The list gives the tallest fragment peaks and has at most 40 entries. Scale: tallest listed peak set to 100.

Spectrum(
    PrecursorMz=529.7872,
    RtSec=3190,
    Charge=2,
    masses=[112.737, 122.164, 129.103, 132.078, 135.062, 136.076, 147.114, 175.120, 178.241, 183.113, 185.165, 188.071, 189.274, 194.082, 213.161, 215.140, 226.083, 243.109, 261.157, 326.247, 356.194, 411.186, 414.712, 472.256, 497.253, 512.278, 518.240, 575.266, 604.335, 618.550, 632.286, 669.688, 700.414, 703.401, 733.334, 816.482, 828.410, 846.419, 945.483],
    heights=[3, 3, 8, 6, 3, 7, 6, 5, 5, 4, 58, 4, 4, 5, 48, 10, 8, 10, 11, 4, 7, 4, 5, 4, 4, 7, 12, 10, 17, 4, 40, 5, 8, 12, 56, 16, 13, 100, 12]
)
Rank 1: IVLTGGPC(+57.02)GGK
How sure: 0.99
PTMs: carbamidomethylation on C8 | Chemical formula: C45H79N13O14S | Theoretical neutral mass: 1057.5590 Da | Mass error: +0.8 ppm | Bonds covered: 8 of 10 | Protein's organism: Caenorhabditis elegans
Ions assigned:
- 846.419: y9
- 185.165: a2
- 733.334: y8
- 213.161: b2
- 632.286: y7
- 828.410: y9-H2O
- 518.240: y5
- 945.483: y10
- 261.157: y3
- 215.140: LT internal
- 575.266: y6
- 129.103: y1-H2O
- 147.114: y1
- 326.247: b3

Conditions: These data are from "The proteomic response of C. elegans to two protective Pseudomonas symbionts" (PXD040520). The biological material was derived from Caenorhabditis elegans. The sample: material: whole body; genotype: wild type; treatment: Escherichia coli OP50 (control); time: 12 h post L4 (young adult); medium: peptone-free medium plates. The digesting enzyme was trypsin. Mass spectrometer: Orbitrap Fusion Lumos. Fragmentation method: HCD.